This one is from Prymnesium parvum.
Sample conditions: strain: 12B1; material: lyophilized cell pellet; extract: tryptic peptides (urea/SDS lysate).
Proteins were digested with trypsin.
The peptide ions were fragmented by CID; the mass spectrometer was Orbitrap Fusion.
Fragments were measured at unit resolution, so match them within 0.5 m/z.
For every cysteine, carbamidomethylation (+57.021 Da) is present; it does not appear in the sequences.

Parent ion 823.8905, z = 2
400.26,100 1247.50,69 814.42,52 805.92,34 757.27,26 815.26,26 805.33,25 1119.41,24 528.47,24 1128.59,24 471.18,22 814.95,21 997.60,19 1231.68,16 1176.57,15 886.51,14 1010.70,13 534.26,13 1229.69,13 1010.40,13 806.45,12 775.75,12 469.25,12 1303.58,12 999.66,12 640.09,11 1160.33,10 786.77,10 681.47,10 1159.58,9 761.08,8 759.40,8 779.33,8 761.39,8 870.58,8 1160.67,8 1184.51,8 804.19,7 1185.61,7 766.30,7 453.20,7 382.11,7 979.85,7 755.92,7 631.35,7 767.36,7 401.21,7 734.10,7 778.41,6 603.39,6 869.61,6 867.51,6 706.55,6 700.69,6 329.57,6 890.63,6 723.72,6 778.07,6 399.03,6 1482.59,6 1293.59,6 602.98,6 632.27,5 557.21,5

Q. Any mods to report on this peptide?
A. The answer is no.

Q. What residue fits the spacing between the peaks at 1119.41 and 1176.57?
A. Here the gap is 57.16, a match for glycine (G) with its residue mass of 57.02.

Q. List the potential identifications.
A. TASCVEIETQGAPQR (very high)

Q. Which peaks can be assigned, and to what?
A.
y_3: 400.26
y_4: 471.18
y_5: 528.47
y_7: 757.27
y_8: 886.51
y_9: 999.66
y_10: 1128.59
b_7: 761.39
b_8: 890.63
b_10: 1119.41
b_11: 1176.57
b_12: 1247.50
y_3-H2O: 382.11
y_4-H2O: 453.20
b_11-NH3: 1159.58
b_12-H2O: 1229.69
precursor-H2O²⁺: 814.42
y_3 M+1: 401.21

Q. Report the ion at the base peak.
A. The peak at m/z 400.26 belongs to y_3, i.e. the last 3 residues (PQR), charge 1+.

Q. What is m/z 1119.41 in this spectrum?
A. What appears at m/z 1119.41 is b_10, namely the first 10 residues (TASCVEIETQ), charge 1+.